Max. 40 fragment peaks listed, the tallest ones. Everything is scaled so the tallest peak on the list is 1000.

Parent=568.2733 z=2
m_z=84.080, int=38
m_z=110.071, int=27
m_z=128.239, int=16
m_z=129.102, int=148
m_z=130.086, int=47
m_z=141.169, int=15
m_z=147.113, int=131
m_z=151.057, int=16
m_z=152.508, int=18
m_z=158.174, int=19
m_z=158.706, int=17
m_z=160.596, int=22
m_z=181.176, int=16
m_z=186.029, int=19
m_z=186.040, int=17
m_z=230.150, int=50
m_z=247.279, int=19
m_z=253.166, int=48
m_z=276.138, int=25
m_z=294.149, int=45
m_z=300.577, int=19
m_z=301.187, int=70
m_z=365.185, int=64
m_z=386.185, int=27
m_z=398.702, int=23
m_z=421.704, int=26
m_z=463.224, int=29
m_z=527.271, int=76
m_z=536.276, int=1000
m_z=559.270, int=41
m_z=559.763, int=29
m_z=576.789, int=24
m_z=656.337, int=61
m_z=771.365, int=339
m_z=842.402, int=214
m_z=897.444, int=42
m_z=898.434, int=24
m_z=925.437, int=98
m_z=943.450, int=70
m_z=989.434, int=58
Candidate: IRQEEDAM(+15.99)K
Confidence in the match: very high, 99%
PTMs: oxidation on M8
Precursor mass error: -1.7 ppm
Intensity explained: 83%
Backbone bonds with an ion: 4 of 8
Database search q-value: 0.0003
Measured neutral mass: 1134.532 Da
Interpreted peaks: y1 147.11; y2 294.15; y3 365.19; b5 656.34; b6 771.37; b6^2 386.19; b7 842.40; b7^2 421.70; b8 989.43; y1-H2O 129.10; y1-NH3 130.09; y2-CH4SO 230.15; y2-H2O 276.14; y3-CH4SO 301.19; b2-NH3 253.17; b8-CH4SO 925.44; prec-CH4SO^2 536.28; prec-H2O^2 559.27; prec-NH3^2 559.76; imm(K-NH3) 84.08

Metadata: Sample species: Prevotella intermedia ATCC 25611 = DSM 20706. The sample was digested using trypsin. The spectra were recorded on Orbitrap Fusion Lumos.